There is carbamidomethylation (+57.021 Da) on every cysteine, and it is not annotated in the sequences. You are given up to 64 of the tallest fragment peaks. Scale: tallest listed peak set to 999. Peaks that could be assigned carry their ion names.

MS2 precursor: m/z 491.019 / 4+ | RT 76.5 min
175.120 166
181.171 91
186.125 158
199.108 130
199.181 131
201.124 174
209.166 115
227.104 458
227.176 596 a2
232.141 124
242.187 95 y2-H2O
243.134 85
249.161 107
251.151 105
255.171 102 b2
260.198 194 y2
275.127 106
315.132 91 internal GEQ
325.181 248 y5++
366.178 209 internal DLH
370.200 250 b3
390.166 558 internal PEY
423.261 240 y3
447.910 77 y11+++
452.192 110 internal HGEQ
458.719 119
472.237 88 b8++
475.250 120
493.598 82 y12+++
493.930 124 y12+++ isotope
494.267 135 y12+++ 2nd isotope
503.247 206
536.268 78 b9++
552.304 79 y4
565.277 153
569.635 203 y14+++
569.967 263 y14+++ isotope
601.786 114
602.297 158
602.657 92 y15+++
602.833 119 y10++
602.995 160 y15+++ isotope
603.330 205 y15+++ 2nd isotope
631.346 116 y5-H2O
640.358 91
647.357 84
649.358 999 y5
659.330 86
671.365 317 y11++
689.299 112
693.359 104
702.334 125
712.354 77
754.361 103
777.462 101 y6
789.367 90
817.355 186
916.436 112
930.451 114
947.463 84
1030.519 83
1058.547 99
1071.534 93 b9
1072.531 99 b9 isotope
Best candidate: [Acetyl]-LVDLHHGEQLKPEYLK
Assignment confidence: 80%
Competing matches: nothing close
Precursor neutral mass: 1960.047 Da

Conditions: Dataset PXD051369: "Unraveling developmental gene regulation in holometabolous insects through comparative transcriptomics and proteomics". Organism of origin: Bombyx mori. Conditions of this sample: material: whole animal; time: pupa, day 3 post-pupation; stage: pupa. Digestion was done with trypsin. Fragmentation by HCD; spectra measured on Orbitrap Exploris 480.